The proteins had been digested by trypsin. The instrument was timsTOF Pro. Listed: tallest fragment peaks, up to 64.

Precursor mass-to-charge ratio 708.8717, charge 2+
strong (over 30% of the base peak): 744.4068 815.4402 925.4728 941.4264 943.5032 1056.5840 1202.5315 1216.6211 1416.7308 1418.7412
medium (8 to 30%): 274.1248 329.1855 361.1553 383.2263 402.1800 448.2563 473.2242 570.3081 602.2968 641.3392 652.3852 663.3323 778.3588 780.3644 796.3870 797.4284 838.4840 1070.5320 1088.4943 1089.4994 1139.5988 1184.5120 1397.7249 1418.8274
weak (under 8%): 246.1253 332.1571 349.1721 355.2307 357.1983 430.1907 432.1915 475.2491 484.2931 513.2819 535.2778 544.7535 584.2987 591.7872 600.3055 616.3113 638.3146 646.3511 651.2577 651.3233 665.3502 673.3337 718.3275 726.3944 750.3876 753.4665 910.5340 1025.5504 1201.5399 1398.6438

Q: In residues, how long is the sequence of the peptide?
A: 12 residues in total.

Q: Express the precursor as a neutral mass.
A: 1415.729 Da; that is (m/z − 1.00728) times 2.

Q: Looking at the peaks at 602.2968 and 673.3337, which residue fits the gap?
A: The step is 71.0369; alanine (A) has residue mass 71.0371 and matches it.

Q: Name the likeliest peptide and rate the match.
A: SLC(cam)LQAPYSLHK
Chance of being right: 0.99

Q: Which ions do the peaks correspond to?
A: 484.2931 y4 | 744.4068 y6 | 815.4402 y7 | 943.5032 y8 | 1056.5840 y9 | 1216.6211 y10 | 665.3502 y11²⁺ | 361.1553 b3 | 602.2968 b5 | 673.3337 b6 | 726.3944 y6-H2O | 797.4284 y7-H2O | 600.3055 y10-NH3²⁺ | 1416.7308 precursor | 246.1253 LC(cam)-CO internal | 274.1248 LC(cam) internal | 402.1800 C(cam)LQ internal

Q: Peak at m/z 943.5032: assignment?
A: m/z 943.5032 is assigned as y8, that is, the last 8 residues (QAPYSLHK), charge 1+.

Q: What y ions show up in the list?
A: y4, y6, y7, y8, y9, y10 and y11.

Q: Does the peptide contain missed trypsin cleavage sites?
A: No missed sites.